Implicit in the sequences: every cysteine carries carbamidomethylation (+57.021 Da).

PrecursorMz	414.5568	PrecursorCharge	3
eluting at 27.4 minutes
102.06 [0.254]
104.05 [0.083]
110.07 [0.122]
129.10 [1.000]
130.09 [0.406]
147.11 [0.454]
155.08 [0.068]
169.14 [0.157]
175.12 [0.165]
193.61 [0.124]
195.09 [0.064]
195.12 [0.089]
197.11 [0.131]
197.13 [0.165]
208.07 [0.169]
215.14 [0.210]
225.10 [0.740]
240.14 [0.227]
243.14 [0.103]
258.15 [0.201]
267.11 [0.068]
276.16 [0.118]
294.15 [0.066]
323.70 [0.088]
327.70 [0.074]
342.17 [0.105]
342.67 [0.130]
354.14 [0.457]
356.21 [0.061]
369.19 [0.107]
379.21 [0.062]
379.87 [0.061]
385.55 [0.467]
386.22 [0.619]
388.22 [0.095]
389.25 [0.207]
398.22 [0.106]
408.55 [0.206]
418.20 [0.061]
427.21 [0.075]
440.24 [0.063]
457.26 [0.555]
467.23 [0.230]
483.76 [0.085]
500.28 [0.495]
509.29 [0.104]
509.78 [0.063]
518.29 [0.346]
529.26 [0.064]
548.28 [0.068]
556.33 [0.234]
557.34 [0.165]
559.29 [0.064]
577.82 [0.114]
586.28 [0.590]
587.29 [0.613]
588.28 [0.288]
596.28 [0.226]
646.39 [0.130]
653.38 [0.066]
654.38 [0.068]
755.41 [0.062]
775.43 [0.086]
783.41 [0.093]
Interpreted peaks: imm. E = 102.06 | imm. H = 110.07 | y1-18 = 129.10 | y1-17 = 130.09 | y1 = 147.11 | a2 = 197.11 | b2 = 225.10 | y2-18 = 258.15 | y2 = 276.16 | y5^2 = 323.70 | b3 = 354.14 | y6-18^2 = 379.21 | y9^3 = 385.55 | y6^2 = 388.22 | y3 = 389.25 | p-18^3 = 408.55 | b7-18^2 = 418.20 | b7^2 = 427.21 | b4 = 467.23 | b8^2 = 483.76 | y4-18 = 500.28 | y4 = 518.29 | b9^2 = 548.28 | y9^2 = 577.82 | b5 = 596.28 | y5 = 646.39 | y6 = 775.43
Suggested sequence: SHEIEKELEK
Confidence: 99%
Molecular formula: C53H88N14O20 | Matched intensity: 53% | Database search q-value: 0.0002 | Measured neutral mass: 1240.649 Da | Order taken from the database: none
Further peaks fit a co-eluting peptide: RPGSMGPVAPNR, charge 3, m/z 413.56; its peaks: y1 = 175.12 | y3 = 386.22 | b4 = 398.22 | y4 = 457.26 | b5 = 529.26 | y5 = 556.33 | b6 = 586.28

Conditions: Recorded for this sample: material: bacterial cells; medium: meat simulation medium; time: exponential growth phase. The proteins had been digested by trypsin. Acquired on Q Exactive HF-X with HCD.